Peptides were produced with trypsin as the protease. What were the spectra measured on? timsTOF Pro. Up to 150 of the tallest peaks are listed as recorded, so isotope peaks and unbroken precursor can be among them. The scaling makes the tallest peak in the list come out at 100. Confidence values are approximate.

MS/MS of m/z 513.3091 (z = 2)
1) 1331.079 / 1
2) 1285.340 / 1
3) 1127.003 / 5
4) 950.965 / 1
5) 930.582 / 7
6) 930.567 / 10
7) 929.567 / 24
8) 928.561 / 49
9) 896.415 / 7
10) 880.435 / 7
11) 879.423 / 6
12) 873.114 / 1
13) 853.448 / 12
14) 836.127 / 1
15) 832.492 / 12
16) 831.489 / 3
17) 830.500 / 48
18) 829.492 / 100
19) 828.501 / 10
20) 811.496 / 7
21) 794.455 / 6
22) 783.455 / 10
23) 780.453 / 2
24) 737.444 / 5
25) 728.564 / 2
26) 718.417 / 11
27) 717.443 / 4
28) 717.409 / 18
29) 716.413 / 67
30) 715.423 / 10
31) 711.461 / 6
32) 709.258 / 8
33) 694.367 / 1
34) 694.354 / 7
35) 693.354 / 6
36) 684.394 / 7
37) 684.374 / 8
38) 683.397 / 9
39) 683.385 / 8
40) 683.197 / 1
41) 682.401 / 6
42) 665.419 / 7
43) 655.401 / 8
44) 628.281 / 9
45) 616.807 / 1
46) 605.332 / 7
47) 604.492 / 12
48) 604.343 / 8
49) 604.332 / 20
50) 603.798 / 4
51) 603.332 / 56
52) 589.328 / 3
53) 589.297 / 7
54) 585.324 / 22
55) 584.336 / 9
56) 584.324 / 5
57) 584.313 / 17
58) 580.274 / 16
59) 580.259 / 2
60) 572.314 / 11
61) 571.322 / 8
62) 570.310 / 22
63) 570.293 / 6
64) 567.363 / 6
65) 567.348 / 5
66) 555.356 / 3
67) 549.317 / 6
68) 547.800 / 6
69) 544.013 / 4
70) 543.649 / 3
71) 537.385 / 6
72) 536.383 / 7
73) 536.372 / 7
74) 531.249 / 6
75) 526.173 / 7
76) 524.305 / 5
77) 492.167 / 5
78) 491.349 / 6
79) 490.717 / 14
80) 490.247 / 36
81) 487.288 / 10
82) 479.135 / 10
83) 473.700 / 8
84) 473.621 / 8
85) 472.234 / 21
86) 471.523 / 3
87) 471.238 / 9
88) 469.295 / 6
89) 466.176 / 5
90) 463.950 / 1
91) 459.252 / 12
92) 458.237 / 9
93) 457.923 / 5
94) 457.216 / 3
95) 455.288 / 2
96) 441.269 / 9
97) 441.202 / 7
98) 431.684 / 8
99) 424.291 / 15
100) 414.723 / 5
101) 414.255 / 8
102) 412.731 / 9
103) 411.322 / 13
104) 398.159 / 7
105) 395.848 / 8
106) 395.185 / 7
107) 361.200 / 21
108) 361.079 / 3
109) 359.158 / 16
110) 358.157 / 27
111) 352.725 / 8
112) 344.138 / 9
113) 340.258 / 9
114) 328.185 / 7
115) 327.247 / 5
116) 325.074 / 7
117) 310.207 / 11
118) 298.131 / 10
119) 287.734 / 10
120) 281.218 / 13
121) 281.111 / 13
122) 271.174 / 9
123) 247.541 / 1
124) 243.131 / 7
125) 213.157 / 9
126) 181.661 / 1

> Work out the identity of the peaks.
| m/z | ion |
|---|---|
| 361.20 | y3 +DVK |
| 490.25 | y4 +E |
| 603.33 | y5 +L |
| 716.41 | y6 +L |
| 829.49 | y7 +L |
| 928.56 | y8 +V |
| 310.21 | b3 +PVL |
| 536.38 | b5 +LL |
| 665.42 | b6 +E |
| 780.45 | b7 +D |
| 472.23 | y4-H2O |
| 585.32 | y5-H2O |
| 811.50 | y7-H2O |
| 340.26 | internal-LLL |
| 358.16 | internal-LED |
| 469.30 | internal-LLLE |
| 471.24 | internal-LLED |
| 604.33 | y5 M+1 |
| 605.33 | y5 M+2 |
| 830.50 | y7 M+1 |
| 929.57 | y8 M+1 |
| 930.57 | y8 M+2 |

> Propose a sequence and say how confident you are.
PVLLLEDVK
P(correct): 0.99

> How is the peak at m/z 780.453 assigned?
The identity of the m/z 780.453 peak is b7: the first 7 residues (PVLLLED), charge 1+.

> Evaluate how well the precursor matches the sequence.
The error is -12.9 ppm, given a calculated m/z of 513.3157.

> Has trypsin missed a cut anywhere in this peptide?
Zero.

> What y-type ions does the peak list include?
y3, y4, y5, y6, y7 and y8.